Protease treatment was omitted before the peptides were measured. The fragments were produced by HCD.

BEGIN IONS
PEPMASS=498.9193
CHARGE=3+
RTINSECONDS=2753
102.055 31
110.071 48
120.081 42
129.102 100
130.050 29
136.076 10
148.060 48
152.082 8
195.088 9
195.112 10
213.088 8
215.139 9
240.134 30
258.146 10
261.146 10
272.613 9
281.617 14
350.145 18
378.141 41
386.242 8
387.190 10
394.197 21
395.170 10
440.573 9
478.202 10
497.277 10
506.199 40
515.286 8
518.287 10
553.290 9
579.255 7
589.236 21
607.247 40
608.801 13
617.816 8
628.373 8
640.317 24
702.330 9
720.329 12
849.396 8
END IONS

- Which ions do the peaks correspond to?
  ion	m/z
y1 +E	148.06
y2 +L	261.15
y4 +KE	518.29
b3 +(-17.03)-QEH	378.14
b4 +Q	506.20
b5 +T	607.25
b6 +L	720.33
b9^2 +KEK	553.29
b10^2 +E	617.82
y1-18	130.05
b5-18	589.24
b6-18	702.33
b10-18^2	608.80
a2	213.09
a3	350.15
a4	478.20
a5	579.26
int TL	215.14
int KE-18	240.13
int KE	258.15
int KEK	386.24
int EKE	387.19
int EHQ	395.17
int KEKE	515.29
Imm-E	102.06
Imm-H	110.07

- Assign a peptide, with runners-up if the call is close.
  {"(-17.03)-QEHQTLKEKELE": 0.99}

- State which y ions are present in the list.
  y1, y2 and y4.

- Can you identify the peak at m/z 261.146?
  The peak at m/z 261.146 belongs to y2, i.e. the last 2 residues (LE), charge 1+.